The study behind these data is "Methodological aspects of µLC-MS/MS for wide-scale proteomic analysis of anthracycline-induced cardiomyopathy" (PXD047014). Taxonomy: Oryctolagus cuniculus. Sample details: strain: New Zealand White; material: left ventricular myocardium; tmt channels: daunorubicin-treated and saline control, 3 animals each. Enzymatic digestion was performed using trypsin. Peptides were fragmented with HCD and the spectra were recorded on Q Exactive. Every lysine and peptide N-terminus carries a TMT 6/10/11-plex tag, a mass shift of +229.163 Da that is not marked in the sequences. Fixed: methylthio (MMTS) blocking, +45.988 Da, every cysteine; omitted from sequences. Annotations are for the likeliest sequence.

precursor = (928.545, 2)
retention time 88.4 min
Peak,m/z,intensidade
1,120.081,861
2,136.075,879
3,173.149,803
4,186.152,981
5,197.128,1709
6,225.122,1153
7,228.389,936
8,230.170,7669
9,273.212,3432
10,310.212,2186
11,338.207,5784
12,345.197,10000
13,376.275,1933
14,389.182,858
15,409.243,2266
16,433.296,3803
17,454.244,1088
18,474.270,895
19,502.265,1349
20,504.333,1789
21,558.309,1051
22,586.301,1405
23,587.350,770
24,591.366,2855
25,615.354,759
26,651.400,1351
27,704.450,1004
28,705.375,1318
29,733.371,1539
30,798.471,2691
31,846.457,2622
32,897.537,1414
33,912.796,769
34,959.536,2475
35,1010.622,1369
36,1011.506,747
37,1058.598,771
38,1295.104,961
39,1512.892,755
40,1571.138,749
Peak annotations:
376.275: y1 +K
433.296: y2 +G
504.333: y3 +A
651.400: y4 +F
798.471: y5 +F
897.537: y6 +V
1010.622: y7 +L
345.197: b1 +D
586.301: b4 +PGS
733.371: b5 +F
846.457: b6 +L
959.536: b7 +L
1058.598: b8 +V
558.309: a4
705.375: a5
389.182: int(PGSF)
502.265: int(PGSFL)
120.081: immonium F
230.170: tag ion
Proposed peptide: DPGSFLLVFFAGK [confident, 99%]
Elemental formula: C85[13C]8H140N16[15N]2O21; Calculated monoisotopic mass: 1855.0650 Da; Explained intensity: 60%; Cleavages seen: 10 of 12; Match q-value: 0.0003; Order taken from the database: P2-S4